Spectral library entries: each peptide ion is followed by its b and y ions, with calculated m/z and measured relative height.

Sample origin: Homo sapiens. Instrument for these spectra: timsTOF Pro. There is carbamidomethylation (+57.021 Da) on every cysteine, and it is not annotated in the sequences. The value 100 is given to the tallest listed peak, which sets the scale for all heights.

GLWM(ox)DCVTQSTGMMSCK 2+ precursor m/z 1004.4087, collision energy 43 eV
357.192=100 <b3>
394.175=82 <y3>
619.254=47 <b5>
713.278=94 <y6>
779.285=85 <b6>
814.326=63 <y7>
878.354=90 <b7>
979.401=32 <b8>
1107.460=45 <b9>
1130.464=65 <y10>
1194.492=24 <b10>
1229.532=46 <y11>
1389.563=22 <y12>
1504.590=75 <y13>

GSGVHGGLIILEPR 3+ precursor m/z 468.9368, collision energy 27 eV
272.172=60 <y2>
401.214=38 <y3>
495.231=50 <b6>
514.298=53 <y4>
552.253=5 <b7>
552.830=28 <y10^2>
627.382=62 <y5>
665.337=70 <b8>
740.466=20 <y6>
778.421=28 <b9>
891.505=100 <b10>

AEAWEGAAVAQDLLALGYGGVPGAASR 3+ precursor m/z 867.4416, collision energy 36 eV
496.251=46 <y11^2>
558.299=38 <y6>
587.246=59 <b5>
588.312=100 <y13^2>
715.305=49 <b7>
771.411=64 <y9>
786.342=45 <b8>
885.410=36 <b9>
934.474=43 <y10>
991.496=24 <y11>
1104.580=50 <y12>
1199.533=12 <b12>
1312.617=45 <b13>
1425.701=8 <b14>

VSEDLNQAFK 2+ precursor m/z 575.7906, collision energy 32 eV
294.181=66 <y2>
365.218=74 <y3>
493.277=96 <y4>
607.320=69 <y5>
720.404=97 <y6>
786.363=59 <b7>
835.431=100 <y7>
964.473=69 <y8>
1051.505=50 <y9>

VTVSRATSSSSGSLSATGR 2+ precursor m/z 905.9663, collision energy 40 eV
300.192=100 <b3>
333.188=82 <y3>
387.224=93 <b4>
404.225=68 <y4>
491.257=85 <y5>
604.341=46 <y6>
691.373=17 <y7>
748.395=36 <y8>
835.427=35 <y9>
922.459=53 <y10>
1009.491=44 <y11>
1096.523=66 <y12>
1197.571=16 <y13>
1268.608=53 <y14>

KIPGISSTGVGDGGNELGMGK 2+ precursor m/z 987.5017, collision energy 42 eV
335.175=38 <y3>
505.280=79 <y5>
509.345=77 <b5>
805.387=74 <y8>
862.409=64 <y9>
940.546=100 <b10>
977.436=65 <y10>
997.568=59 <b11>
1112.595=72 <b12>
1378.627=27 <y15>

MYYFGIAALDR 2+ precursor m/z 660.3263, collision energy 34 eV
290.146=24 <y2>
295.111=24 <b2>
403.230=31 <y3>
458.174=34 <b3>
474.267=47 <y4>
545.304=48 <y5>
658.388=18 <y6>
715.410=100 <y7>
862.478=67 <y8>
1025.542=54 <y9>
1188.605=20 <y10>

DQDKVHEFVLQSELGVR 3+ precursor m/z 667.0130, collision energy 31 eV
331.209=44 <y3>
359.120=55 <b3>
426.696=66 <b7^2>
444.293=33 <y4>
500.230=100 <b8^2>
549.764=48 <b9^2>
573.336=70 <y5>
574.327=40 <y10^2>
586.283=48 <b5>
606.306=66 <b10^2>
638.848=68 <y11^2>
660.367=41 <y6>
670.336=71 <b11^2>
723.342=32 <b6>
788.426=37 <y7>
820.960=50 <y14^2>
852.385=39 <b7>
878.473=37 <y15^2>
901.510=45 <y8>
999.453=14 <b8>
1000.579=25 <y9>
1098.521=28 <b9>
1413.749=48 <y12>

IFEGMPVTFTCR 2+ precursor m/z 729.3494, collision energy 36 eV
335.150=35 <y2>
436.197=55 <y3>
447.224=41 <b4>
578.264=29 <b5>
583.266=33 <y4>
675.317=29 <b6>
684.313=30 <y5>
783.382=15 <y6>
880.435=100 <y7>
1011.475=22 <y8>
1068.496=22 <y9>
1197.539=35 <y10>
1344.608=47 <y11>

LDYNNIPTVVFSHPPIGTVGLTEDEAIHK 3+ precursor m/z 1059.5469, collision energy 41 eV
284.172=31 <y2>
392.182=45 <b3>
506.225=22 <b4>
597.336=52 <y5>
620.267=53 <b5>
685.352=52 <y13^2>
733.352=100 <b6>
799.404=11 <b14^2>
942.453=66 <y8>
950.992=69 <y18^2>
1024.526=41 <y19^2>
1030.520=25 <b9>
1033.041=31 <b19^2>
1061.552=44 <b20^2>
1074.060=38 <y20^2>
1129.589=41 <b10>
1222.645=75 <y23^2>
1276.657=51 <b11>
1279.187=63 <y24^2>
1336.208=56 <y25^2>
1369.696=8 <y13>
1390.693=39 <b26^2>

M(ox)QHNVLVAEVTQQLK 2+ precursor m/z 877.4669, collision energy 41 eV
413.160=59 <b3>
516.314=71 <y4>
527.203=52 <b4>
617.362=100 <y5>
626.271=72 <b5>
716.430=30 <y6>
739.356=67 <b6>
838.424=85 <b7>
845.473=75 <y7>
909.461=27 <b8>
916.510=89 <y8>
1015.578=40 <y9>
1038.504=70 <b9>
1128.662=20 <y10>
1137.572=55 <b10>

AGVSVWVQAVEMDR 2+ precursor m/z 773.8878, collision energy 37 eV
228.134=55 <b3>
315.166=40 <b4>
414.235=31 <b5>
421.186=92 <y3>
550.229=34 <y4>
600.314=50 <b6>
649.297=65 <y5>
699.382=35 <b7>
720.334=52 <y6>
827.441=43 <b8>
848.393=56 <y7>
947.461=81 <y8>
997.547=24 <b10>
1126.589=24 <b11>
1133.541=100 <y9>
1232.609=19 <y10>
1319.641=29 <y11>
1372.657=20 <b13>

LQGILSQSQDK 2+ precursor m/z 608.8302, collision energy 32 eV
242.150=100 <b2>
299.171=97 <b3>
477.230=78 <y4>
692.321=68 <y6>
805.405=45 <y7>
918.489=10 <y8>
975.511=44 <y9>

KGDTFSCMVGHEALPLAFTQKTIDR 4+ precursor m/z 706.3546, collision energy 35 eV
402.198=26 <b4>
403.230=35 <y3>
431.243=32 <y7^2>
464.189=29 <b8^2>
504.278=23 <y4>
504.777=26 <y8^2>
540.296=57 <y9^2>
610.763=51 <b11^2>
632.373=49 <y5>
645.364=37 <y11^2>
675.284=41 <b12^2>
710.803=100 <b13^2>
760.431=31 <y6>
767.345=33 <b14^2>
796.329=60 <b7>
801.946=36 <y14^2>
815.871=22 <b15^2>
861.479=26 <y7>
870.476=9 <y15^2>
872.413=28 <b16^2>
898.986=38 <y16^2>
907.932=41 <b17^2>
927.370=12 <b8>
948.521=33 <y17^2>
981.466=35 <b18^2>
1008.547=21 <y8>
1026.438=39 <b9>
1079.584=29 <y9>
1083.460=24 <b10>
1220.519=29 <b11>
1289.721=34 <y11>
1349.561=29 <b12>
1420.598=21 <b13>